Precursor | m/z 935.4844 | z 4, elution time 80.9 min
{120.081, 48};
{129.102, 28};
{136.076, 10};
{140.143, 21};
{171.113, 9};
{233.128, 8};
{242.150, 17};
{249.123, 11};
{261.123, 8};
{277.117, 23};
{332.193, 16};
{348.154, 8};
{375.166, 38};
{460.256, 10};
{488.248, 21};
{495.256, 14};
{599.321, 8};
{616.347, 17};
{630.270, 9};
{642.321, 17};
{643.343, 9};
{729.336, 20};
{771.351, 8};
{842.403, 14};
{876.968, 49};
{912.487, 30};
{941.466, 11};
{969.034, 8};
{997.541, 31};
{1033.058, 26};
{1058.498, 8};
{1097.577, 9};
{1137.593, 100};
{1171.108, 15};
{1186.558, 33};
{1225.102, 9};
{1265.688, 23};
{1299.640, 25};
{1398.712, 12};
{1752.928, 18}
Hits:
1. DKEADAVTLDAGLVFEAGLAPYNLKPVVAEFYGQK (high)
Formula: C172H264N40O53; Stretches of unproven order: D1-A6, T8-D10, A11-G12, P21-N23, P26-V27, A29-E30, G33-K35
Ion assignments:
| m/z | ion |
|---|---|
| 120.081 | F immonium |
| 129.102 | y1-H2O |
| 136.076 | Y immonium |
| 171.113 | int. AV |
| 233.128 | int. PY-CO |
| 242.150 | int. AGL |
| 249.123 | int. FE-CO |
| 261.123 | int. PY |
| 277.117 | int. FE |
| 332.193 | y3 |
| 348.154 | int. FEA |
| 375.166 | int. PYN |
| 460.256 | y12+++ |
| 488.248 | int. PYNL |
| 495.256 | y4 |
| 616.347 | int. PYNLK |
| 630.270 | b6 |
| 642.321 | y5 |
| 643.343 | int. PVVAEF |
| 729.336 | b7 |
| 842.403 | y7 |
| 876.968 | y15++ |
| 912.487 | y16++ |
| 941.466 | y8 |
| 969.034 | y17++ |
| 997.541 | y18++ |
| 1033.058 | y19++ |
| 1058.498 | b10 |
| 1097.577 | y20++ |
| 1137.593 | y10 |
| 1171.108 | y21++ |
| 1186.558 | b12 |
| 1265.688 | y11 |
| 1299.640 | b13 |
| 1398.712 | b14 |
| 1752.928 | y15 |

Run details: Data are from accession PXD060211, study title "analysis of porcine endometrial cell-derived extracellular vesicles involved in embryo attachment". In terms of species, the sample is from Sus scrofa domesticus. Sample conditions: strain: primary endometrial cells; material: extracellular vesicles from cell culture medium; medium: DMEM without fetal bovine serum. Digestion of the proteins employed trypsin. Mass spectrometer: Q Exactive.